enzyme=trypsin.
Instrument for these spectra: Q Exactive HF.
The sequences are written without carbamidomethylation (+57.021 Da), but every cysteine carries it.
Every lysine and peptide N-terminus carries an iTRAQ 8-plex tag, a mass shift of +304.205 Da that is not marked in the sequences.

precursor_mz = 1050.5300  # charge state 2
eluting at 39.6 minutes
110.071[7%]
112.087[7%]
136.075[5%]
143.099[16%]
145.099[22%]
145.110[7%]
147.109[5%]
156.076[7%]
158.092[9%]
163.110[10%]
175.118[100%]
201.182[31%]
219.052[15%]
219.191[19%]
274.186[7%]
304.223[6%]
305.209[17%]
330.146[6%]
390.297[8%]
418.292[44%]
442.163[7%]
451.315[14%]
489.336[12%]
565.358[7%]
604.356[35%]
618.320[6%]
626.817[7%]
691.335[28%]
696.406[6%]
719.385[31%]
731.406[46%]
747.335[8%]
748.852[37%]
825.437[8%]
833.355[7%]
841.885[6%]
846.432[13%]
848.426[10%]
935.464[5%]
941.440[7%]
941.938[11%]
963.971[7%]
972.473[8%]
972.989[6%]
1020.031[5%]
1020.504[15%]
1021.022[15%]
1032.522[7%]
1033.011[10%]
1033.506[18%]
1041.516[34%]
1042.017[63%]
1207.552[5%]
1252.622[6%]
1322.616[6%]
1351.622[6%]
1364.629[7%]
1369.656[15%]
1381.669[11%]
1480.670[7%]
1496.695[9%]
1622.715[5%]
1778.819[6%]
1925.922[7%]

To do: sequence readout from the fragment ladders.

At charge 2+, a precursor m/z of 1050.5300 gives a neutral mass of 2099.045 Da.

Reading the y ions from the C-terminus, with water plus a proton (19.018) as the start:
y1 175.118: +156.100 = R
y? 618.320: +443.202 = a stretch of undetermined residues
y? 731.406: +113.086 = L/I
y? 846.432: +115.026 = D
y? 1252.622: +406.190 = a stretch of undetermined residues
y? 1381.669: +129.047 = E
y? 1496.695: +115.026 = D
From: last y ion; to: whole peptide (MH+); difference: 603.36 = a mass that would fit L/I + W, after taking off the terminal +304.21

We read the b series from the N-terminus, starting from a proton (1.007):
b1 418.292: +417.285 = L/I with the terminal +304.21
b2 489.336: +71.044 = A
b3 604.356: +115.020 = D
b4 719.385: +115.029 = D
b5 848.426: +129.041 = E
b6 935.464: +87.038 = S
b? 1369.656: +434.192 = a stretch of undetermined residues
b? 1925.922: +556.266 = a stretch of undetermined residues
End of the b ladder to MH+ - H2O: 156.12 = R

b 935.464 plus y 846.432 differs from the neutral mass plus two protons by 319.16 = a mass that would fit R + Y

Putting the steps together: LADDES[319.16 Da]DL[443.202 Da]R. This is not a full sequence. Any L could be I.

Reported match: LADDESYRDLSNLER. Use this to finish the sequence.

YR weighs 319.164, for the gap of 319.16.
SNLE weighs 443.202, for the gap of 443.202.
Total: 2099.044 Da calculated, 2099.045 Da from the precursor.

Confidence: firm, 99%
Fragment ions: y1+ at 175.12; y5+ at 618.32; y6+ at 731.41; y7+ at 846.43; y10+ at 1252.62; y10++ at 626.82; y11+ at 1381.67; y11++ at 691.34; y12+ at 1496.70; y12++ at 748.85; y14++ at 841.89; b1+ at 418.29; b2+ at 489.34; b3+ at 604.36; b4+ at 719.39; b5+ at 848.43; b6+ at 935.46; b9+ at 1369.66; b14+ at 1925.92; y1-NH3+ at 158.09; y11-NH3+ at 1364.63; y14-NH3++ at 833.36; b9-H2O+ at 1351.62; a1+ at 390.30; p-H2O++ at 1041.52; p-NH3++ at 1042.02; imm R-NH3 at 112.09; imm Y at 136.08